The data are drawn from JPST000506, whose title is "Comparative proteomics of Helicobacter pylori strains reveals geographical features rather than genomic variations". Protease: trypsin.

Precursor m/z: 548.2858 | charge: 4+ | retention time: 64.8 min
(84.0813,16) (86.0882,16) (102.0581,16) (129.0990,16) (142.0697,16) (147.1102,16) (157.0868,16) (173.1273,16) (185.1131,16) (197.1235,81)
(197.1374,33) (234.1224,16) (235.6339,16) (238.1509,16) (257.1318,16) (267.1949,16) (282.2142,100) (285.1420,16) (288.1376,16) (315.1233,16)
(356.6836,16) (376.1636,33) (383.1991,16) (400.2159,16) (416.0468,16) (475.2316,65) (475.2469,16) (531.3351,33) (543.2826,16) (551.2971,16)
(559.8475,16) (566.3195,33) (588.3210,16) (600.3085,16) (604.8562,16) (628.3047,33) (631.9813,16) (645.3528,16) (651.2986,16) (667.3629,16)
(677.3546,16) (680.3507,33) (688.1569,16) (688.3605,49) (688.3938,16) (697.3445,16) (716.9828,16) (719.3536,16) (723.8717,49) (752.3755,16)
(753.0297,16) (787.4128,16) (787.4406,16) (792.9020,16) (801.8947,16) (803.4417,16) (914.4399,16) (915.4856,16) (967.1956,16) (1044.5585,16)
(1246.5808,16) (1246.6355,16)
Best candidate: [+57.0215]-GFNVIGVSIDSEQVHFAWK
Certainty: 75%
Ion assignments:
147.1102 → y1
551.2971 → y4
688.3605 → y5
787.4128 → y6
915.4856 → y7
1246.5808 → y10
680.3507 → y11²⁺
801.8947 → y14²⁺
376.1636 → b3
475.2316 → b4
588.3210 → b5
792.9020 → y14-H2O²⁺
628.3047 → b6-NH3
234.1224 → a2
84.0813 → imm K-NH3